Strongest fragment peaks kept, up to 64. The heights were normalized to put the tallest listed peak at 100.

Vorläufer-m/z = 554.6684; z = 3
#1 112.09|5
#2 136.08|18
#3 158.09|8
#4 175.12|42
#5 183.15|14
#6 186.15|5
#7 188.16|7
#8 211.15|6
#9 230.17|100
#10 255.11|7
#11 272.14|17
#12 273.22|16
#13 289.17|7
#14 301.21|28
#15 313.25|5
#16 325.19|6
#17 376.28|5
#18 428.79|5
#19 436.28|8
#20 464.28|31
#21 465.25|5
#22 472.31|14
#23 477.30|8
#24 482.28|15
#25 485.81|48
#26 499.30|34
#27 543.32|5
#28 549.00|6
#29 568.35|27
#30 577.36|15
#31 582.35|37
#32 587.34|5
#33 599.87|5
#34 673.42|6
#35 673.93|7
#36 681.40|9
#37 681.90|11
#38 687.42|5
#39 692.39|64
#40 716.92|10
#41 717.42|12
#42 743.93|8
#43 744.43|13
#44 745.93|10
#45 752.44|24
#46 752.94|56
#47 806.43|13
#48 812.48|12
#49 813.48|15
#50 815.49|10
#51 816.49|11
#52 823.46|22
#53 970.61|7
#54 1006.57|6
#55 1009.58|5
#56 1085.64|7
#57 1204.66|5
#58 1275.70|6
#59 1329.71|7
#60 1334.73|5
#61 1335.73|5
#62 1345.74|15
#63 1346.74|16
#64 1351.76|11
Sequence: (+229.16)-AYLDNK(+229.16)PINR 99%
Mods: a TMT 6/10/11-plex tag on the N-terminus and a TMT 6/10/11-plex tag on K6 | Formula: C69[13C]8H126N18[15N]2O20 | Monoisotopic mass: 1660.9666 Da | Error: +10.1 ppm | Cleavages seen: 8 of 9 | Species: Desulfitobacterium hafniense | Observed mass: 1660.983 Da
Matched peaks: 175.12 = y1; 289.17 = y2; 499.30 = y4; 428.79 = y5 2+; 970.61 = y6; 485.81 = y6 2+; 1085.64 = y7; 543.32 = y7 2+; 599.87 = y8 2+; 681.40 = y9 2+; 301.21 = b1; 464.28 = b2; 577.36 = b3; 692.39 = b4; 806.43 = b5; 582.35 = b6 2+; 687.42 = b8 2+; 158.09 = y1-NH3; 272.14 = y2-NH3; 482.28 = y4-NH3; 477.30 = y6-NH3 2+; 273.22 = a1; 436.28 = a2; 549.00 = precursor-NH3 3+; 183.15 = int. PI-CO; 211.15 = int. PI; 325.19 = int. PIN; 472.31 = int. NK(+229.16); 587.34 = int. DNK(+229.16); 112.09 = immonium R-NH3; 136.08 = immonium Y; 230.17 = intact tag; 681.90 = y9 2+ isotope

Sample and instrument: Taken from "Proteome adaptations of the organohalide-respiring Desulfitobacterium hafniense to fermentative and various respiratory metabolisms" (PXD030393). The biological material was derived from Desulfitobacterium hafniense DCB-2. Sample details: strain: DCB-2; material: cells; extract: OFF-Gel peptide fraction; fraction: 12. The protein sample was treated with trypsin for digestion. Spectra were acquired by HCD fragmentation; the instrument was Orbitrap Fusion Lumos.